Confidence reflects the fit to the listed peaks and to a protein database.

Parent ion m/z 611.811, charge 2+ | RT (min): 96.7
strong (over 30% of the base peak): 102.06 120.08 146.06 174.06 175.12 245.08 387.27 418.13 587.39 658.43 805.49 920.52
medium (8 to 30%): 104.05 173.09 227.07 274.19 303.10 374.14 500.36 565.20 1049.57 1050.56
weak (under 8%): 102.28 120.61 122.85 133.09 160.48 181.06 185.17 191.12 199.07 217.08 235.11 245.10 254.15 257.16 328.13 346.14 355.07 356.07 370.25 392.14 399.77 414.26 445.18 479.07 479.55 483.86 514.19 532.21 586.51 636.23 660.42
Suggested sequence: (ac)-MEDFASILVR [0.99]
Elemental formula: C54H87N13O17S | Backbone bonds with an ion: 9 of 9 | Source protein: J domain-containing protein (AXG93_2189s1230, A0A176WQV3) | Position in protein: 33-42 | Measured neutral mass: 1221.607 Da
Peaks accounted for: 658.43 is y6+, 587.39 is y5+, 174.06 is b1+, 245.08 is int. ED, 920.52 is y8+, 146.06 is a1+, 805.49 is y7+, 102.06 is immonium E, 387.27 is y3+, 120.08 is immonium F, 175.12 is y1+, 418.13 is b3+, 500.36 is y4+, 227.07 is int. ED-H2O, 274.19 is y2+, 1049.57 is y9+, 565.20 is b4+, 104.05 is immonium M, 303.10 is b2+, 374.14 is int. EDF-H2O, 217.08 is int. ED-CO, 636.23 is b5+, 257.16 is y2-NH3+, 392.14 is int. EDF, 370.25 is y3-NH3+

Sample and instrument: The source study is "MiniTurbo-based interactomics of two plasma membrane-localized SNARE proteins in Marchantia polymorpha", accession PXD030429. The sample analysed here came from Marchantia polymorpha. Protease: trypsin. The fragmentation method was HCD, and the measurements were made on Q Exactive.